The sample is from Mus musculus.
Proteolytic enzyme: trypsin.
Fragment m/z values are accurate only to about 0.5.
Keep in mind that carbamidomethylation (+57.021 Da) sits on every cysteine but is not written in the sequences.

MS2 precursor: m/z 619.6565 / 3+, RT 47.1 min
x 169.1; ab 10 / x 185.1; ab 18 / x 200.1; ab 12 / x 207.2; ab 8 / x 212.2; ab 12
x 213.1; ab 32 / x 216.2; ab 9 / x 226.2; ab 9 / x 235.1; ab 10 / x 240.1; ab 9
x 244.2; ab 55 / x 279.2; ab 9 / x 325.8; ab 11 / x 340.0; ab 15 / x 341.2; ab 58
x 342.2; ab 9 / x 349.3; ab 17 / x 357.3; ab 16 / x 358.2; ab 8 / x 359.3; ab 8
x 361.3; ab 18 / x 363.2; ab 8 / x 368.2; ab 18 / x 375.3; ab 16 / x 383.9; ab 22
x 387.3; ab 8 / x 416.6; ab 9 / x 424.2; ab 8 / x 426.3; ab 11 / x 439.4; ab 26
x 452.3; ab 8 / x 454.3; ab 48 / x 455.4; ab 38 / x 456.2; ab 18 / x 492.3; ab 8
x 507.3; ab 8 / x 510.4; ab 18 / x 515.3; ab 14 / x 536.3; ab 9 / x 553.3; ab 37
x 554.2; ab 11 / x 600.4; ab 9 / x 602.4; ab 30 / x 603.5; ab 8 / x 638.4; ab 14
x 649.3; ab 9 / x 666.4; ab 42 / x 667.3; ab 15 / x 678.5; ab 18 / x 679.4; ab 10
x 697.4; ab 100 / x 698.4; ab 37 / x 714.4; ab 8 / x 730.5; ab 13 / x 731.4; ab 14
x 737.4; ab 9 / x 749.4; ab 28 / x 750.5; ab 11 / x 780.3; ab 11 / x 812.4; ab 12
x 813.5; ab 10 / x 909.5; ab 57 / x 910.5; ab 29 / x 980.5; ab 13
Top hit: FSKFPAAQAPDPNEIPK
Probability correct: 0.99
Modified residues: none
Calculated monoisotopic mass: 1855.9468 Da
Precursor mass error: +0.4 ppm
Bonds covered: 12 of 16
From protein: Actin-binding LIM protein 1 (Ablim1, Q8K4G5)
Species: Mus musculus
Measured neutral mass: 1855.948 Da
Stretches of unproven order: F1-S2, P5-A6, N13-E14, P16-K17
Peaks accounted for: y2 +PK 244.2, y3 +I 357.3, y5 +NE 600.4, y6 +P 697.4, y7 +D 812.4, y8 +P 909.5, y9 +A 980.5, b2 +FS 235.1, b3 +K 363.2, b4 +F 510.4, b6 +PA 678.5, b7 +A 749.4, b7^2 375.3, b8^2 +Q 439.4, y2-H2O 226.2, b4-H2O 492.3, b7-H2O 731.4, a2 207.2, y6+i 698.4, b7+i 750.5, y8+i 910.5